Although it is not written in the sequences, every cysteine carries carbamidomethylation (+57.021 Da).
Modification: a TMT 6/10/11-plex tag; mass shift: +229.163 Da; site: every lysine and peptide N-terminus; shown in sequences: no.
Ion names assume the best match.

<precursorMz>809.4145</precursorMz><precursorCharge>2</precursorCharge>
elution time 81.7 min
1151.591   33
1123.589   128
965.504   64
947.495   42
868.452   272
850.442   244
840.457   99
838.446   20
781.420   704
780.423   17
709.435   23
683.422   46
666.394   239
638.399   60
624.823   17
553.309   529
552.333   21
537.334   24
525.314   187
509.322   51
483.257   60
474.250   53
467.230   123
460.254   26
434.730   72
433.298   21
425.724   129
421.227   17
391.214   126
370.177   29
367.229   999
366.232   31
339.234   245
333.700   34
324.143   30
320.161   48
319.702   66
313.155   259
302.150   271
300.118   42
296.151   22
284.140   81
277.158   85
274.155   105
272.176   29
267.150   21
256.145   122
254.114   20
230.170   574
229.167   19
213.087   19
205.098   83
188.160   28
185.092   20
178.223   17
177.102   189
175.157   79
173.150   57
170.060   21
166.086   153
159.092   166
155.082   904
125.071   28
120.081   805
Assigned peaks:
mz,ion
367.229,b1
155.082,int. PG
120.081,Imm-F
781.420,b4
230.170,cleaved tag
553.309,b2
868.452,b5
302.150,int. PGF
313.155,y2
339.234,a1
850.442,b5-18
666.394,b3
177.102,int. GF-28
525.314,a2
159.092,Imm-W
166.086,y1
425.724,b5-18^2
1123.589,a7
467.230,y4
256.145,int. PW-28
840.457,a5
205.098,int. GF
284.140,int. PW
434.730,b5^2
965.504,b6
483.257,b6^2
638.399,a3
474.250,b6-18^2
300.118,int. DSP
947.495,b6-18
1151.591,b7
370.177,y3
185.092,int. SP
624.823,b8^2
Top hit: HWLDSPWPGFF (90%)
Modified residues: only the fixed ones; Formula: C79[13C]4H105N16[15N]O17; Monoisotopic mass: 1616.7979 Da; Cleavages seen: 10 of 10; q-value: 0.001; Measured neutral mass: 1616.814 Da; Termini: one end was not made by the enzyme; Stretches of unproven order: none

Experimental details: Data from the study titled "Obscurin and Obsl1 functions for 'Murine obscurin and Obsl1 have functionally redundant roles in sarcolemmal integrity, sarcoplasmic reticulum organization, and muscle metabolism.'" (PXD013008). The sample is from Mus musculus. Recorded for this sample: run type: fraction series; material: soleus muscle. Enzyme: trypsin. The spectra come from LTQ Orbitrap Elite, and fragmentation was by HCD.